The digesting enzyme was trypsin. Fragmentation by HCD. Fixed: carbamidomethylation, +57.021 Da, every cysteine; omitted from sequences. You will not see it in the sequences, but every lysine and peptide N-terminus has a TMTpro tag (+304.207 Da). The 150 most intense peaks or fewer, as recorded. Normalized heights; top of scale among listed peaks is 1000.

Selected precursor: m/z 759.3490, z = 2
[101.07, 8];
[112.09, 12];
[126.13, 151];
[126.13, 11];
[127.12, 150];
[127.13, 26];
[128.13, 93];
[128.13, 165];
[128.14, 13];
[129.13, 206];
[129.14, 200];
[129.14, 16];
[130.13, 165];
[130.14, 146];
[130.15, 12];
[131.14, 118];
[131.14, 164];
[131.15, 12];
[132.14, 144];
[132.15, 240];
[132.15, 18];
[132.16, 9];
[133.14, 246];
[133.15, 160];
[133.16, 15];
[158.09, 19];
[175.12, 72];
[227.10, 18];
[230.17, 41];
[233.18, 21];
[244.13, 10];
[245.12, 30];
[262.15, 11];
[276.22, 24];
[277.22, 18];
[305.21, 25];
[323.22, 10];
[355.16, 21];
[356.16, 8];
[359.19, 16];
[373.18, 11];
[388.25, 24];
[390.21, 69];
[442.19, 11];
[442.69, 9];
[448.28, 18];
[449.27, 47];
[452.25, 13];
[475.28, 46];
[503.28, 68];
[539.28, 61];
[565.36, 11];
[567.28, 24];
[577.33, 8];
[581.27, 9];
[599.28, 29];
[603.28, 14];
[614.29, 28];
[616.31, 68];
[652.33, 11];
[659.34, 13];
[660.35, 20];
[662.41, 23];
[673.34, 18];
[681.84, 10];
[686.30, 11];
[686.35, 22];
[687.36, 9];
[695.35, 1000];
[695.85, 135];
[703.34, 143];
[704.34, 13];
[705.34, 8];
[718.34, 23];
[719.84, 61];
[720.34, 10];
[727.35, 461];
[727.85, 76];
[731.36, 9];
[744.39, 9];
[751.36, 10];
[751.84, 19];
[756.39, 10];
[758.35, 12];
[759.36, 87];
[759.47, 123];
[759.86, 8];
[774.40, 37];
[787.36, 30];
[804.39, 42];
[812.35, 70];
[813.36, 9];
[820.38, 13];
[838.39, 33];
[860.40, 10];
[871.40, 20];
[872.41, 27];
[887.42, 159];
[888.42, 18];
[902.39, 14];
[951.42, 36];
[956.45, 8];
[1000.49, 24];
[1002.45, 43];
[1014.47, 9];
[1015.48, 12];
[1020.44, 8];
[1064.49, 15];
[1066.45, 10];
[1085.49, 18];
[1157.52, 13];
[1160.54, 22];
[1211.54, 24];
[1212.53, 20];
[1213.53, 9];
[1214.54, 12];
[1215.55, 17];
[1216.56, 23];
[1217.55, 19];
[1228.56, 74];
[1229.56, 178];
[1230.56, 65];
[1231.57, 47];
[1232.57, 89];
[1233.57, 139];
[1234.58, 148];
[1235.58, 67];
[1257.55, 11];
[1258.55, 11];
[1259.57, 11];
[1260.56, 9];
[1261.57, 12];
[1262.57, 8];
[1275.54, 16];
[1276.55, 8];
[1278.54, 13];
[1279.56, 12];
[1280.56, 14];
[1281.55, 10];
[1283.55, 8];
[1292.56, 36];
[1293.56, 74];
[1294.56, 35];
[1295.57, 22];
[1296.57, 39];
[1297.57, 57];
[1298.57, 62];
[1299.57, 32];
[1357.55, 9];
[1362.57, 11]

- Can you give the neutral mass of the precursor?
  By the relation M = (m/z − 1.00728) × 2, M is 1516.683 Da.

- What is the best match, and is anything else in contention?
  M[+15.9949]DM[+15.9949]TSPEQSR [0.99]

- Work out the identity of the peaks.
  immonium Q 101.07
immonium R-17 112.09
reporter ion 126.13
reporter ion 126.13
reporter ion 127.12
reporter ion 127.13
reporter ion 128.13
reporter ion 128.13
reporter ion 128.14
reporter ion 129.13
reporter ion 129.14
reporter ion 129.14
reporter ion 130.13
reporter ion 130.14
reporter ion 130.15
reporter ion 131.14
reporter ion 131.14
reporter ion 131.15
reporter ion 132.14
reporter ion 132.15
reporter ion 132.15
reporter ion 133.14
reporter ion 133.15
reporter ion 133.16
y1-17 158.09
y1 175.12
y2-17 245.12
y2 262.15
intact tag 305.21
y3-17 373.18
y3 390.21
b1 452.25
b2-64 503.28
a2 539.28
b2 567.28
y5-17 599.28
y5 616.31
y6 703.34
y6 isotope 704.34
y6 2nd isotope 705.34
precursor-64^2 727.35
precursor-64^2 isotope 727.85
b4-64 751.36
y7-17 787.36
y7 804.39
b5-64 838.39
y8-64 887.42
y8-64 isotope 888.42
b5 902.39
y8 951.42
y9-64 1002.45
b7-64 1064.49
y9 1066.45

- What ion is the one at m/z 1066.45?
  m/z: 1066.45 | Ion: y9 | Description: the last 9 residues (DMTSPEQSR), charge 1+